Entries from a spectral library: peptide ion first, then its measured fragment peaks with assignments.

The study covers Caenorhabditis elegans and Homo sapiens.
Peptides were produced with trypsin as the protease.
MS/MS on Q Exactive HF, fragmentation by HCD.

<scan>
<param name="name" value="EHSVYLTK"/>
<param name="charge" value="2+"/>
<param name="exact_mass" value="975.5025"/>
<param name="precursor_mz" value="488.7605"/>
<mz>70.07 72.08 74.06 84.04 84.08 86.10 87.06 88.04 101.07 102.06 110.07 115.09 120.08 128.08 129.07 129.10 130.09 133.06 136.08 143.08 143.12 147.11 159.08 171.11 175.12 183.11 185.16 187.11 197.13 199.07 199.18 201.12 215.10 215.14 221.10 226.08 227.07 227.18 229.12 239.11 243.13 244.09 248.16 249.10 258.14 260.20 262.10 267.11 274.15 336.13 350.17 361.24 375.19 415.23 417.19 424.24 435.20 470.24 479.75 519.25 598.26 634.28 647.30 710.41</mz>
<h>101 372 141 127 456 969 91 73 135 260 246 221 190 69 100 629 327 124 144 153 174 547 139 80 250 69 80 235 79 83 869 109 99 276 252 160 416 684 81 73 278 1000 304 296 144 80 203 206 77 88 111 81 86 110 87 93 142 109 91 75 97 89 70 107</h>
<assignment>"" "imm. V" "imm. T" "imm. E-H2O" "imm. K-NH3" "imm. L/I" "" "" "" "a(1)" "imm. H" "" "" "" "" "y(1)-H2O" "y(1)-NH3" "" "imm. Y" "" "" "y(1)" "" "" "" "" "" "" "" "" "" "" "" "" "" "" "" "" "" "a(2)" "" "" "y(2)" "b(2)-H2O" "" "" "" "b(2)" "" "b(3)-H2O" "internal SVY" "y(3)" "" "y(7)-H2O^2" "" "y(7)^2" "b(4)-H2O" "" "prec-H2O^2" "" "b(5)-H2O" "" "" "y(6)"</assignment>
</scan>
How sure: 99%

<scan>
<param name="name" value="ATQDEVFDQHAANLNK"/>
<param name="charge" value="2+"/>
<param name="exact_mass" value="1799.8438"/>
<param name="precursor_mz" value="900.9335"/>
<mz>129.10 130.09 136.08 147.11 155.08 155.12 171.11 173.09 175.12 183.11 197.09 199.11 204.13 210.06 211.11 225.09 226.12 227.07 227.10 230.11 242.15 244.09 244.13 245.08 248.16 249.16 261.16 283.14 301.19 319.16 358.16 361.25 374.24 416.17 503.28 505.20 528.27 542.28 545.22 552.23 559.32 579.29 599.26 618.32 630.36 641.35 642.31 707.81 721.79 731.40 764.34 767.41 788.86 819.86 878.46 883.48 884.47 892.41 892.91 911.50 1010.50 1157.57 1256.64 1576.71</mz>
<h>894 310 440 739 255 250 279 200 251 603 299 382 423 319 557 252 202 210 1000 295 217 391 393 337 309 211 999 343 601 257 334 215 533 292 300 286 375 276 236 230 345 200 272 285 296 214 223 231 581 203 269 284 232 225 353 335 702 228 275 244 219 523 327 310</h>
<assignment>"y(1)-H2O" "y(1)-NH3" "" "y(1)" "b(2)-H2O" "" "" "b(2)" "" "" "" "" "" "" "" "" "" "" "" "" "" "" "y(2)-NH3" "" "" "" "y(2)" "b(3)-H2O" "" "" "" "" "y(3)" "b(4)" "" "" "" "y(5)-NH3" "b(5)" "" "y(5)" "y(10)^2" "" "" "y(6)" "" "" "" "" "" "" "y(7)" "" "" "y(8)-NH3" "" "" "prec-NH3^2" "prec-NH3^2 isotope" "" "y(9)" "y(10)" "y(11)" ""</assignment>
</scan>
How sure: 99%